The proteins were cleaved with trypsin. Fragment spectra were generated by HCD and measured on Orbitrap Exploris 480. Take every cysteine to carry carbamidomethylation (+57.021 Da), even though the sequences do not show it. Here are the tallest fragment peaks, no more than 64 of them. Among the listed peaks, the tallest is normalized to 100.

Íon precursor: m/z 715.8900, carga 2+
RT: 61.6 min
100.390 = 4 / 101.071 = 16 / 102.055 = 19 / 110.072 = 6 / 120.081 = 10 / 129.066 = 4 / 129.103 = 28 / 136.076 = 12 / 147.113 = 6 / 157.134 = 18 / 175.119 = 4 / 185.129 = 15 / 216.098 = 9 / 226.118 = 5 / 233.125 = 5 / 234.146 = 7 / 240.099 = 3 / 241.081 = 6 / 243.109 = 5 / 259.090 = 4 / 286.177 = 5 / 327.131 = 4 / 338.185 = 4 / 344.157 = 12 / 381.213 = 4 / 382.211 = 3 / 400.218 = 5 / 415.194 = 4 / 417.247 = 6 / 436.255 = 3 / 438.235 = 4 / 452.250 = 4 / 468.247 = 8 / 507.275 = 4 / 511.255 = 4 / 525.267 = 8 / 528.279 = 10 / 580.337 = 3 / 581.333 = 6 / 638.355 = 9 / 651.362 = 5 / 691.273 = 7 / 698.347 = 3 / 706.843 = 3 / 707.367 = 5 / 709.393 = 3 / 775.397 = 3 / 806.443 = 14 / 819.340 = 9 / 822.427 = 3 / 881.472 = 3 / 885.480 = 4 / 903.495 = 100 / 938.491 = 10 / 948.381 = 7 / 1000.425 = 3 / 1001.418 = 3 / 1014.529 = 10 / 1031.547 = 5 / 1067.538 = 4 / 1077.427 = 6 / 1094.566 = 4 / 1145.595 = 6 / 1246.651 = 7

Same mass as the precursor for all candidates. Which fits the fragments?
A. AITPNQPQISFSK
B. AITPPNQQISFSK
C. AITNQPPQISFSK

The answer is AITNQPPQISFSK, option C. Count of matched b and y ions: 11 for A, 10 for B and 16 for C.

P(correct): 99%
Peak labels:
- y8, 903.495
- y1-18, 129.103
- a2, 157.134
- imm Q, 101.071
- b2, 185.129
- y7, 806.443
- internal TNQ, 344.157
- imm F, 120.081
- y9-17, 1014.529
- b5, 528.279
- internal TN, 216.098
- y4, 468.247
- y2, 234.146
- y11, 1246.651
- y1, 147.113
- y5, 581.333
- y10, 1145.595
- b3, 286.177
- internal NQ, 243.109
- y9, 1031.547
- internal QP, 226.118
- b4, 400.218
- precursor-17^2, 707.367
- y8^2, 452.250
- b5-17, 511.255
- y9-18^2, 507.275
- y3, 381.213
- y8-18, 885.480
- b4-18, 382.211
- y6, 709.393
- internal PPQI, 436.255